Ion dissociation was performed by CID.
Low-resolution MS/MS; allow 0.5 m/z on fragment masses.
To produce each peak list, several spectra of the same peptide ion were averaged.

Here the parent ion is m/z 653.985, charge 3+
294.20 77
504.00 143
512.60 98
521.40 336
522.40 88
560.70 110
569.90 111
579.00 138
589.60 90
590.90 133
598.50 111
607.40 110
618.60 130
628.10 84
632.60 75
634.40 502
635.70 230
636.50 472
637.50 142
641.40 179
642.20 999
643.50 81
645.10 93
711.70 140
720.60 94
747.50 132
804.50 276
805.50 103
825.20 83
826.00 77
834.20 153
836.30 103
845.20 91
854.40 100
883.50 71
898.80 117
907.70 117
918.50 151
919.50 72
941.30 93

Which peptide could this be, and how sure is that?
GDVENHDSSTNGLINLFK
Est. probability: 99%

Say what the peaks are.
[(294.20, "y2"), (521.40, "y4"), (522.40, "y4 iso1"), (569.90, "b11-H2O++"), (579.00, "b11++"), (607.40, "b12++"), (634.40, "y5"), (720.60, "b14++"), (747.50, "y6"), (804.50, "y7"), (805.50, "y7 iso1"), (834.20, "b16++"), (836.30, "b8-H2O"), (845.20, "y15++"), (854.40, "b8"), (907.70, "b17++"), (918.50, "y8"), (919.50, "y8 iso1"), (941.30, "b9")]

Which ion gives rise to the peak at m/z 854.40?
m/z 854.40 is assigned as b8, that is, the first 8 residues (GDVENHDS), charge 1+.

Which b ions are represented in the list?
b8, b9, b11, b12, b14, b16 and b17.